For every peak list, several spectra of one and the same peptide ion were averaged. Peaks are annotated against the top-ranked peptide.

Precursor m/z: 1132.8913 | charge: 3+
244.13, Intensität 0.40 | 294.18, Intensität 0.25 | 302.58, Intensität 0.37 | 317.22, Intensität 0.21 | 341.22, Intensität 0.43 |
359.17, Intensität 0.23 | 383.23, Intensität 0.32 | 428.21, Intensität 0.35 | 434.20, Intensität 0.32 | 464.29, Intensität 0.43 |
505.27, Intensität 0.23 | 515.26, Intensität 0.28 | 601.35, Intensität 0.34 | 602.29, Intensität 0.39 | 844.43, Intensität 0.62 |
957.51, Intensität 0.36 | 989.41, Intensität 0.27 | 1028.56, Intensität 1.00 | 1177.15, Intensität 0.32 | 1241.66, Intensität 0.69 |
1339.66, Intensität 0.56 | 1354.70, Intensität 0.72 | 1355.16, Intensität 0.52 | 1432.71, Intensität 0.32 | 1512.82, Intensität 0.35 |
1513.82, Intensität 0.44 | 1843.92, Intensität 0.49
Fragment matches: {"244.13": "internal-GVS", "317.22": "y3", "359.17": "b3-H2O", "428.21": "internal-AINE", "434.20": "b4", "464.29": "y4", "515.26": "b5-H2O", "601.35": "y5", "602.29": "b6-H2O", "844.43": "y7", "957.51": "y8", "1028.56": "y9", "1241.66": "y11", "1432.71": "y27++", "1512.82": "y14", "1513.82": "y14 isotope", "1843.92": "y17"}
Best candidate: FTQGVSVFGAEDTTLN[+0.9840]SESALNVAINEHFGLK, 90%
Mods: deamidation on N16
Chemical formula: C150H230N38O52
Calculated monoisotopic mass: 3395.6521 Da
Cleavages seen: 11 of 31
Protein match: Uncharacterized protein YdiY (ydiY, P76206)
Position in protein: 190-221
Stretches of unproven order: F1-G4, S6-L15, N16-E18, S19-L21, N22-V23, N26-E27, G30-K32

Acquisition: The sample was obtained from Escherichia coli. Peptide fragmentation: HCD.